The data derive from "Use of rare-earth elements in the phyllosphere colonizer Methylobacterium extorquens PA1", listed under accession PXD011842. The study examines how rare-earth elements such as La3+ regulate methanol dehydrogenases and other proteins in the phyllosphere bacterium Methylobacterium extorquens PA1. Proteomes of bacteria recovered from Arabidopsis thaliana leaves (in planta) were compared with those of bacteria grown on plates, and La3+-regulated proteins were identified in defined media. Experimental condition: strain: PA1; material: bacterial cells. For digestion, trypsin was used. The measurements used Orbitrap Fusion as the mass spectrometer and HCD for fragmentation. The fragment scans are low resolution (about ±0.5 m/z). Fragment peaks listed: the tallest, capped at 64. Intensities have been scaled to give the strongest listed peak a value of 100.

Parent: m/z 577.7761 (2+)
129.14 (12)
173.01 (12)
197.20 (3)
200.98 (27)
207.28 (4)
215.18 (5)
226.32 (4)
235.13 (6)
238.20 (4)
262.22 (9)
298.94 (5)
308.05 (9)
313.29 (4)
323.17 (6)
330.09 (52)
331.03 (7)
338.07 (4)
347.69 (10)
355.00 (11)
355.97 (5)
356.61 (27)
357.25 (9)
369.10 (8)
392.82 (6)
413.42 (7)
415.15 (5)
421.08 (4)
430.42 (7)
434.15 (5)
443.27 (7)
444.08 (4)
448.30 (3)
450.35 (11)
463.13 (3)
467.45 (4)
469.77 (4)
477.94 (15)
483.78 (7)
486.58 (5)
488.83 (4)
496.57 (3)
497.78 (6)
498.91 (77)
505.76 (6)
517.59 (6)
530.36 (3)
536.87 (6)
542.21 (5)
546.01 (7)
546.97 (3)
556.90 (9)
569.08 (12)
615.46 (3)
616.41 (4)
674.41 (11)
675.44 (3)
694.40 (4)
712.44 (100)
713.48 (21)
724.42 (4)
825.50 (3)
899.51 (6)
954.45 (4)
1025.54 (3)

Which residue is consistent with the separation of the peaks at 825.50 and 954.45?
The spacing comes out at 128.95. That corresponds to glutamate (E), residue mass 129.04.

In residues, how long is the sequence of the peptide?
It has 10 residues.

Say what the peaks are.
262.22	y(2) +SR
308.05	y(5)++ +HSE
712.44	y(6) +P
356.61	y(6)++
825.50	y(7) +I
954.45	y(8) +E
200.98	b(2) +AE
330.09	b(3) +E
443.27	b(4) +I
694.40	y(6)-H2O
347.69	y(6)-H2O++
173.01	a(2)
415.15	a(4)
477.94	y(8)++ or y(4)
569.08	precursor-H2O++
713.48	y(6) isotope

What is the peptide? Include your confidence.
AEEIPHSESR (very strong)

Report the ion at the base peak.
The peak at m/z 712.44 is assigned to y(6), which represents the last 6 residues (PHSESR), charge 1+.